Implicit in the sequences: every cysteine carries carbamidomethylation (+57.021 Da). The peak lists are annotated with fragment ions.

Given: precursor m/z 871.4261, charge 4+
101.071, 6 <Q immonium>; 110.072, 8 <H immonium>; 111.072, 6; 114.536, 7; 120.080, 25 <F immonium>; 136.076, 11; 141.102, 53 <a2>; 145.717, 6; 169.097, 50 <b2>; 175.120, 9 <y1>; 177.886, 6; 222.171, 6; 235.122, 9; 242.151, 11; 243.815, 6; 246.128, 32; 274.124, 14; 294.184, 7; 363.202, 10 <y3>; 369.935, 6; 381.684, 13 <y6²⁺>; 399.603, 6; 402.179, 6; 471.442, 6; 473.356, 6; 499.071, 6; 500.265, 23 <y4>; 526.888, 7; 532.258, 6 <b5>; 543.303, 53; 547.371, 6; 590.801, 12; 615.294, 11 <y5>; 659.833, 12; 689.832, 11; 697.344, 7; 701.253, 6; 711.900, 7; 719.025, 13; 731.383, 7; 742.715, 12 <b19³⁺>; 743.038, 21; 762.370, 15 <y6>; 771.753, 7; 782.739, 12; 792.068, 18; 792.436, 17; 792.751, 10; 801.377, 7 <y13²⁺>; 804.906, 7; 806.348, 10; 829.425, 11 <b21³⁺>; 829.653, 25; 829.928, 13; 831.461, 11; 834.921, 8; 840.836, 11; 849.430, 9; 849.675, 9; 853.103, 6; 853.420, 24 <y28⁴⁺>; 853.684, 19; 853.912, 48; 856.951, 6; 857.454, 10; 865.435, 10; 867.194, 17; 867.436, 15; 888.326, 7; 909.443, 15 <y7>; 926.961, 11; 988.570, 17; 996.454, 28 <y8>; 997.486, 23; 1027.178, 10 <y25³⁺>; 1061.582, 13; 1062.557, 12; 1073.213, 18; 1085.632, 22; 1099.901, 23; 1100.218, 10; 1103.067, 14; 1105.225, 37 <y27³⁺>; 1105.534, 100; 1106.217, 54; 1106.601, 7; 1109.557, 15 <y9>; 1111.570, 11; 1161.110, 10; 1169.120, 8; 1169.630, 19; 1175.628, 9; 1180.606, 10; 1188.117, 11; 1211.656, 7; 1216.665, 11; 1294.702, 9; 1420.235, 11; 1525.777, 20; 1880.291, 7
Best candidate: APPHELTEEEKQQILHSEEFLSFFDHSTR picked at isotope +1
ID confidence: 90%
Other possibilities: none in contention
Mods: none; Theoretical neutral mass: 3480.6586 Da; Protein: Cytoplasmic dynein 1 intermediate chain 2 (DYNC1I2, Q13409); Protein's organism: Homo sapiens

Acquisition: Taxon: Homo sapiens. The study builds a mass spectrometry based draft of the human proteome from many human tissues, body fluids and cell lines, with the aim of detecting as many proteins as possible, including 'missing proteins'. These runs appear to be the adopted collection in which each sample was split into about 24 fractions, each measured separately. The protease used was trypsin. Ion dissociation was performed by HCD.